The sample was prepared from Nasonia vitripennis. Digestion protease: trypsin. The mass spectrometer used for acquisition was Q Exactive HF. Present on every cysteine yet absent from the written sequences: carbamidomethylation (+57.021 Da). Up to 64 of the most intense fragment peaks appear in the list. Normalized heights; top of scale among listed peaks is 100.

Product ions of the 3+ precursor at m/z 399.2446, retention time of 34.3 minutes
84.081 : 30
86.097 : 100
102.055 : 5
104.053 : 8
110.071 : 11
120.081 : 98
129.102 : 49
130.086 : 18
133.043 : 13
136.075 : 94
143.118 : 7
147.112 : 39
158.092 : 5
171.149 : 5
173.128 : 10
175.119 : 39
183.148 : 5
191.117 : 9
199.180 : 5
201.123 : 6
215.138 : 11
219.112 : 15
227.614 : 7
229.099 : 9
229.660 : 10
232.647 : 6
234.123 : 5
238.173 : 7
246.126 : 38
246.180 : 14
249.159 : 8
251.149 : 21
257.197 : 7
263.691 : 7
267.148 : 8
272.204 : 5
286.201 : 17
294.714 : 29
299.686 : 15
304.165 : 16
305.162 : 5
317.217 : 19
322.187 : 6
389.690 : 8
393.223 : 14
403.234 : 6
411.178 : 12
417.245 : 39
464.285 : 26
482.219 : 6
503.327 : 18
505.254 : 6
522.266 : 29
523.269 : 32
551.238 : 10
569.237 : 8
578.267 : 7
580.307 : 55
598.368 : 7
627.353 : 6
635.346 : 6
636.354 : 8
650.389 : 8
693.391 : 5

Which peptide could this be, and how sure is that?
KKFVIYIER
Posterior probability: 0.99

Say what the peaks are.
86.097 is Imm-L/I | 120.081 is Imm-F | 136.075 is Imm-Y | 580.307 is y4 | 129.102 is b2²⁺ | 417.245 is y3 | 175.119 is y1 | 84.081 is Imm-K-NH3 | 257.197 is b2 | 158.092 is y1-NH3 | 693.391 is y5 | 102.055 is Imm-E
Likely co-fragmented peptide: LHCASYFAVK, 3+, precursor 399.20. Ions: 147.112 is y1 | 246.180 is y2 | 251.149 is b2 | 317.217 is y3 | 411.178 is b3 | 464.285 is y4 | 482.219 is b4 | 627.353 is y5